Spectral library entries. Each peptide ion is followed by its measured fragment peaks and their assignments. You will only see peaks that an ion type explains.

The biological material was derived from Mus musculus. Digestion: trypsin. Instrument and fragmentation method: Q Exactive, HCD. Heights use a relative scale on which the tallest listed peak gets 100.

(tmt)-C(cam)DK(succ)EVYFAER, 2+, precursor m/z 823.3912
120.081/24 [F immonium]
136.076/25 [Y immonium]
158.093/12 [y1-NH3]
175.119/60 [y1]
230.170/100 [whole tag]
304.162/7 [y2]
362.206/12 [a1]
390.201/15 [b1]
505.228/36 [b2]
733.339/8 [b3]
784.395/10 [y6]
862.381/28 [b4]
961.449/17 [b5]
1141.554/9 [y8]
Confidence in the match: fairly confident, 90%

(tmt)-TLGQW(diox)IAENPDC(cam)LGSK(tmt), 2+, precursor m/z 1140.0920
230.171/100 [whole tag]
303.223/17 [a1]
331.218/46 [b1]
376.276/27 [y1]
416.308/11 [a2]
444.303/22 [b2]
463.308/20 [y2]
501.324/16 [b3]
520.330/38 [y3]
601.389/12 [a4]
629.382/21 [b4]
633.414/13 [y4]
776.422/5 [y5-NH3]
793.445/30 [y5]
819.457/13 [a5]
847.452/36 [b5]
932.542/12 [a6]
960.536/16 [b6]
1005.523/26 [y7]
1031.573/8 [b7]
1032.576/9 [b7 13C]
1119.568/6 [y8]
1120.573/7 [y8 13C]
1160.619/9 [b8]
1274.663/8 [b9]
1275.663/9 [b9 13C]
1319.642/4 [y10]
1320.651/6 [y10 13C]
Confidence in the match: fairly confident, 90%